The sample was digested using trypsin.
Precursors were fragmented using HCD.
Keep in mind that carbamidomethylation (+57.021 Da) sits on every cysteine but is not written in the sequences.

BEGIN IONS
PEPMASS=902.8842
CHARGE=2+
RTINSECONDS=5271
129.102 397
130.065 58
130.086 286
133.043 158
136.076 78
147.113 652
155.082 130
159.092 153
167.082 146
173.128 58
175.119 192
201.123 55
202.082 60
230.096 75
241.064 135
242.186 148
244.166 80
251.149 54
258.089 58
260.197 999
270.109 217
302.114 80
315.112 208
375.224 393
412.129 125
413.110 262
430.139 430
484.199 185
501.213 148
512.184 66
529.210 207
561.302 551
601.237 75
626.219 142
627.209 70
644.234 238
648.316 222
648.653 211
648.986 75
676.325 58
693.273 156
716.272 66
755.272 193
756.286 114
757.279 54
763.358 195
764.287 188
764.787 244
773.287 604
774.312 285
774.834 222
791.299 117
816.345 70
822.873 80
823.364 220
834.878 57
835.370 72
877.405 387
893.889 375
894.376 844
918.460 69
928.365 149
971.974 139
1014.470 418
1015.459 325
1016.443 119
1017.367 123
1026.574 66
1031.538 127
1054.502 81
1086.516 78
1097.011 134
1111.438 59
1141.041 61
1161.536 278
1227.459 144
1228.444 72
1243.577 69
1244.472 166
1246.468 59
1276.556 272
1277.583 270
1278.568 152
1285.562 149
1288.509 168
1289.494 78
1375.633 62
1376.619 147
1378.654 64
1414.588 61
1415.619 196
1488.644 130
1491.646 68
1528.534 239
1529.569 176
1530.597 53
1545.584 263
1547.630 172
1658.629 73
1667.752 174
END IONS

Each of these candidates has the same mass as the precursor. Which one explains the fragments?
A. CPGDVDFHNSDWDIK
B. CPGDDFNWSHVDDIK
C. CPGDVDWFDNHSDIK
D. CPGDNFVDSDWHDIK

CPGDVDFHNSDWDIK, candidate A.

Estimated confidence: 99%
Peaks accounted for: 129.102: y1-H2O; 130.086: y1-NH3; 133.043: a1; 147.113: y1; 155.082: PG internal; 159.092: immonium W; 202.082: NS internal; 230.096: a2; 242.186: y2-H2O; 258.089: b2; 260.197: y2; 270.109: PGD internal; 302.114: DW internal; 315.112: b3; 375.224: y3; 412.129: b4-H2O; 430.139: b4; 501.213: a5; 529.210: b5; 561.302: y4; 626.219: b6-H2O; 644.234: b6; 676.325: y5; 763.358: y6; 764.287: b13-H2O++; 764.787: b13-NH3++; 773.287: b13++; 791.299: b7; 822.873: y14++; 877.405: y7; 893.889: parent-H2O++; 894.376: parent-NH3++; 928.365: b8; 1014.470: y8; 1111.438: b10-H2O; 1161.536: y9; 1227.459: b11-NH3; 1244.472: b11; 1276.556: y10; 1375.633: y11; 1528.534: b13-NH3; 1545.584: b13; 1658.629: b14